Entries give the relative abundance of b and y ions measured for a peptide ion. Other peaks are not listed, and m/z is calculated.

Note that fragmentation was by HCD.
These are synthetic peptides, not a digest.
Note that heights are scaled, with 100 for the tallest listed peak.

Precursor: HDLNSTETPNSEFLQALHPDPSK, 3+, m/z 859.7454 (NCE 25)
147.113|7% [y1]
253.093|29% [b2]
331.198|79% [y3]
366.177|6% [b3]
543.277|50% [y5]
553.304|6% [y10^2+]
626.838|7% [y11^2+]
680.336|25% [y6]
797.342|31% [b7]
840.423|41% [y15^2+]
864.457|22% [y8]
890.947|12% [y16^2+]
892.908|25% [b16^2+]
898.390|41% [b8]
992.516|21% [y9]
1017.979|57% [b18^2+]
1105.600|7% [y10]
1124.019|100% [b20^2+]
1163.072|28% [y21^2+]
1220.585|20% [y22^2+]
1325.560|9% [b12]

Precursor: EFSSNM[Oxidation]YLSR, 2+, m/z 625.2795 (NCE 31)
175.119|21% [y1]
262.151|77% [y2]
277.118|21% [b2]
343.171|2% [y5^2+]
364.150|2% [b3]
375.235|50% [y3]
400.192|13% [y6^2+]
443.708|7% [y7^2+]
487.224|8% [y8^2+]
538.298|60% [y4]
560.758|4% [y9^2+]
685.334|41% [y5]
799.377|40% [y6]
886.409|47% [y7]
973.441|100% [y8]

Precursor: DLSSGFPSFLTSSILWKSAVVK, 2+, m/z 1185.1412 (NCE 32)
147.113|22% [y1]
229.118|36% [b2]
246.181|20% [y2]
316.150|16% [b3]
345.250|18% [y3]
416.287|24% [y4]
460.204|33% [b5]
503.319|40% [y5]
607.272|32% [b6]
631.414|53% [y6]
817.493|42% [y7]
882.009|100% [y16^2+]
930.577|48% [y8]
955.543|23% [y17^2+]
1043.661|12% [y9]
1130.693|15% [y10]
1217.725|45% [y11]
1318.773|65% [y12]
1431.857|43% [y13]
1578.925|15% [y14]
1665.957|16% [y15]
1763.010|93% [y16]

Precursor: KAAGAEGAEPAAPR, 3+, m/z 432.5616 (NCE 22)
175.119|1% [y1]
256.153|100% [y5^2+]
264.642|1% [b6^2+]
271.176|1% [b3]
272.172|7% [y2]
293.153|7% [b7^2+]
320.674|1% [y6^2+]
328.198|1% [b4]
328.672|7% [b8^2+]
343.209|7% [y3]
393.193|5% [b9^2+]
399.235|4% [b5]
414.246|11% [y4]
441.719|2% [b10^2+]
511.299|84% [y5]
528.278|7% [b6]
585.299|25% [b7]
640.341|4% [y6]
656.336|39% [b8]
768.400|1% [y8]
785.379|38% [b9]

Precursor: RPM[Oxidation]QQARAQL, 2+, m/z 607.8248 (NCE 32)
254.161|34% [b2]
260.160|36% [y2]
442.730|100% [b7^2+]
478.248|23% [b8^2+]
529.255|27% [b4]
529.774|51% [y9^2+]
542.277|87% [b9^2+]
558.336|18% [y5]
657.314|40% [b5]
686.394|24% [y6]
728.351|41% [b6]
814.453|32% [y7]
1058.541|56% [y9]

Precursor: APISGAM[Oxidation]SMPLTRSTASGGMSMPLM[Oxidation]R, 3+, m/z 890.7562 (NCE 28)
169.097|54% [b2]
175.119|9% [y1]
282.181|25% [b3]
369.213|18% [b4]
426.235|12% [b5]
497.272|14% [b6]
532.291|7% [y4]
644.307|10% [b7]
663.332|6% [y5]
731.339|7% [b8]
749.352|7% [y14^2+]
750.364|12% [y6]
862.380|21% [b9]
904.944|84% [y17^2+]
938.426|11% [y8]
970.465|23% [y18^2+]
1013.981|30% [y19^2+]
1082.479|10% [y10]
1087.498|42% [y20^2+]
1123.017|19% [y21^2+]
1151.528|57% [y22^2+]
1195.044|100% [y23^2+]
1251.586|25% [y24^2+]

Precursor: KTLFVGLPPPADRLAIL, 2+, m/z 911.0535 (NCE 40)
132.102|1% [y1]
230.150|5% [b2]
343.234|5% [b3]
483.293|3% [y9^2+]
490.302|4% [b4]
531.819|2% [y10^2+]
585.408|26% [y5]
589.371|3% [b5]
646.392|3% [b6]
700.435|1% [y6]
759.476|3% [b7]
771.472|2% [y7]
868.525|11% [y8]
965.578|17% [y9]
1062.631|100% [y10]
1175.715|5% [y11]
1232.736|27% [y12]
1331.805|7% [y13]
1478.873|3% [y14]

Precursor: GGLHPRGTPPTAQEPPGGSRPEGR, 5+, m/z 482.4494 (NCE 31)
175.119|3% [y1]
181.095|1% [y3^2+]
232.140|8% [y2]
304.826|9% [y9^3+]
337.177|33% [y10^3+]
338.188|1% [b7^2+]
365.193|8% [b4]
379.699|2% [y7^2+]
388.712|5% [b8^2+]
408.210|11% [y8^2+]
437.238|7% [b9^2+]
456.736|94% [y9^2+]
458.236|7% [y4]
467.241|2% [b14^3+]
485.764|7% [b10^2+]
505.262|100% [y10^2+]
536.288|27% [b11^2+]
569.784|10% [y11^2+]
571.807|20% [b12^2+]
633.813|4% [y12^2+]
635.836|19% [b13^2+]
669.331|3% [y13^2+]
700.357|10% [b14^2+]
701.369|4% [y6]
758.390|3% [y7]
776.416|8% [b8]
1142.607|4% [b12]

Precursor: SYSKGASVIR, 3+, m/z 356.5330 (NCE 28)
144.605|1% [y2^2+]
175.119|14% [y1]
194.139|1% [y3^2+]
237.655|1% [y4^2+]
251.103|7% [b2]
288.203|25% [y2]
338.135|1% [b3]
365.732|19% [y7^2+]
387.271|11% [y3]
409.248|32% [y8^2+]
474.303|18% [y4]
490.780|10% [y9^2+]
523.251|1% [b5]
545.341|10% [y5]
594.288|2% [b6]
602.362|100% [y6]
681.320|1% [b7]
730.457|5% [y7]
817.489|3% [y8]